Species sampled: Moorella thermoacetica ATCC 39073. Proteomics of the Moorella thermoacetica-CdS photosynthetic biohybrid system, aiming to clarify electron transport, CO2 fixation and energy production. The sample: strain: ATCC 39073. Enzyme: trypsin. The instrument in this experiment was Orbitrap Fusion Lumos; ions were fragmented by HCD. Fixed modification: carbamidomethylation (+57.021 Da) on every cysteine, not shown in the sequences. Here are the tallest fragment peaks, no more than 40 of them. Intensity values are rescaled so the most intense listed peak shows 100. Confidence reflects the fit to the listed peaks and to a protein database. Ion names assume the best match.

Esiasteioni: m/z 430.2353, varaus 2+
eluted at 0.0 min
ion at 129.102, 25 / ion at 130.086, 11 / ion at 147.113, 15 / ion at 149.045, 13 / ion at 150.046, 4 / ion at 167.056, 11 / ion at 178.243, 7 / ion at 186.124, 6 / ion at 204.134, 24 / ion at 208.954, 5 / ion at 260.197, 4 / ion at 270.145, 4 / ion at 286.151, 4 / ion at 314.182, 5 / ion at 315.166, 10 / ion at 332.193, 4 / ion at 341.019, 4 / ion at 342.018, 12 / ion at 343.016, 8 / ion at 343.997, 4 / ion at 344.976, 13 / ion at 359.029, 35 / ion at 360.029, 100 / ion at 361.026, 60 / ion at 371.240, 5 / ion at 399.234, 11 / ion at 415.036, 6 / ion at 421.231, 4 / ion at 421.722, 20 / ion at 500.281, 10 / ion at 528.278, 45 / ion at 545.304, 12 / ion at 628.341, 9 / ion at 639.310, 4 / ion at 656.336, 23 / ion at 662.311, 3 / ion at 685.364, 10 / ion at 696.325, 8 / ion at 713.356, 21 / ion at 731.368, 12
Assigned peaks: 147.113 [y1+], 204.134 [y2+], 332.193 [y3+], 286.151 [b2+], 399.234 [b3+], 528.278 [b4+], 656.336 [b5+], 713.356 [b6+], 129.102 [y1-H2O+], 130.086 [y1-NH3+], 186.124 [y2-H2O+], 314.182 [y3-H2O+], 315.166 [y3-NH3+], 639.310 [b5-NH3+], 696.325 [b6-NH3+], 371.240 [a3+], 500.281 [a4+], 628.341 [a5+], 685.364 [a6+], 421.231 [p-H2O++], 421.722 [p-NH3++]
Top hit: RELEQGK
ID confidence: very strong
Mods: none | Elemental formula: C35H62N12O13 | Calculated monoisotopic mass: 858.4559 Da | Order taken from the database: R1-E2